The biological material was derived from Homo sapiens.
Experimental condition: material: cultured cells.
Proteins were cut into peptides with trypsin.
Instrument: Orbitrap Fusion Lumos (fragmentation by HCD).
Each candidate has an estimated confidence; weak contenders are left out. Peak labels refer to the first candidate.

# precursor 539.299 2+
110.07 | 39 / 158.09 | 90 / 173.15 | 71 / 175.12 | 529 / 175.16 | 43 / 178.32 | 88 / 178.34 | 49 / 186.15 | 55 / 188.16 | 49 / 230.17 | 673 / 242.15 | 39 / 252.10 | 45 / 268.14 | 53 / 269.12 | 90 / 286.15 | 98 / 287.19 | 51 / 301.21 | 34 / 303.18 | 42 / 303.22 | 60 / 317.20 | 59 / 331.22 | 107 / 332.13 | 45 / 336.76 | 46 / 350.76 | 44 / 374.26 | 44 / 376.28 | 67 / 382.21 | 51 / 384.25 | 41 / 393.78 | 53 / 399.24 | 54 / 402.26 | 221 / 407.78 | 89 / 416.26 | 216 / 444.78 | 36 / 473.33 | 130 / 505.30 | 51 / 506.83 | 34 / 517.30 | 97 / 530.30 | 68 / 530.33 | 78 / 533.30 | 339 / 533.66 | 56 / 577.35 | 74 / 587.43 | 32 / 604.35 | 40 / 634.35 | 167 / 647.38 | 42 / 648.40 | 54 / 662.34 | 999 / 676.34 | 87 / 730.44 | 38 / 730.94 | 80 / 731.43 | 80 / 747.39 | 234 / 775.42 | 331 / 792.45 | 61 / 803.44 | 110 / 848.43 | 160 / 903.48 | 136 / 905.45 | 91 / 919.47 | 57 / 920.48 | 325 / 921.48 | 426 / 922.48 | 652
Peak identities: y1 (175.12), y2 (303.18), y3 (416.26), y5 (676.34), b1 (331.22), b2 (402.26), b3 (533.30), b4 (662.34), b5 (775.42), b6 (903.48), y1-NH3 (158.09), y2-NH3 (286.15), y3-NH3 (399.24), b2-H2O (384.25), a1 (303.22), a2 (374.26), a3 (505.30), a4 (634.35), int(LQ) (242.15), int(AME) (332.13), whole tag (230.17)
Plausible peptides:
1) (tmt)-TAMELQR (secure)
PTMs: a TMT 6/10/11-plex tag on the N-terminus
Molecular formula: C42[13C]4H81N12[15N]O14S
Share of listed intensity explained: 51%
Bonds covered: 6 of 6
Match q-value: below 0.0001
Protein's organism: Homo sapiens
Order not shown by the fragments: none